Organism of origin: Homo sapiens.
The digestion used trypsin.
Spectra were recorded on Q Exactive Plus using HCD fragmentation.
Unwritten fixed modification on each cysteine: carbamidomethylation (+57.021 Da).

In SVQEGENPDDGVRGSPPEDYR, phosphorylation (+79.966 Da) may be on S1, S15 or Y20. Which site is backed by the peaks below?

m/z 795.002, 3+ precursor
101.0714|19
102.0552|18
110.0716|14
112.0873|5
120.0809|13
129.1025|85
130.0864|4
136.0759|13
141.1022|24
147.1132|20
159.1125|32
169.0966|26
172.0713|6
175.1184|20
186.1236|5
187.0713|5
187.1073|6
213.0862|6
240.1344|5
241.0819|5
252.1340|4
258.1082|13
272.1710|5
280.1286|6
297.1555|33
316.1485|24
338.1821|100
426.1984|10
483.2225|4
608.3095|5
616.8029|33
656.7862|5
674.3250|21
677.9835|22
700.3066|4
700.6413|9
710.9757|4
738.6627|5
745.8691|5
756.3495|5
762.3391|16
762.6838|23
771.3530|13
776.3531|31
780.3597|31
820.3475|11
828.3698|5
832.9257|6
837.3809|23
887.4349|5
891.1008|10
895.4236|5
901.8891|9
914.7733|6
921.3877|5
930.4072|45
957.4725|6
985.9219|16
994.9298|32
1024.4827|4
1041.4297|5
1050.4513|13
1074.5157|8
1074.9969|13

y11^2+ at 616.8029, y17^2+ at 930.4072 and y18^2+ at 994.9298 can be matched with the modification on S1, but not with it on S15. Fits S1, not Y20: y2 at 338.1821, y11^2+ at 616.8029 and y17^2+ at 930.4072. The modified site is S1, giving S[Phospho]VQEGENPDDGVRGSPPEDYR.

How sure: 99%
Annotated peaks: 175.1184 (y1), 338.1821 (y2), 776.3531 (y6), 616.8029 (y11^2+), 674.3250 (y12^2+), 780.3597 (y14^2+), 837.3809 (y15^2+), 901.8891 (y16^2+), 930.4072 (y17^2+), 994.9298 (y18^2+), 771.3530 (y14-H2O^2+), 828.3698 (y15-H2O^2+), 985.9219 (y18-H2O^2+), 1050.4513 (y19-NH3^2+), 169.0966 (b2-H3PO4), 297.1555 (b3-H3PO4), 426.1984 (b4-H3PO4), 483.2225 (b5-H3PO4), 762.3391 (parent-H3PO4^3+), 187.0713 (int(EG)), 213.0862 (int(PD)), 258.1082 (int(QE)), 101.0714 (Imm-Q), 102.0552 (Imm-E), 112.0873 (Imm-R-NH3), 136.0759 (Imm-Y)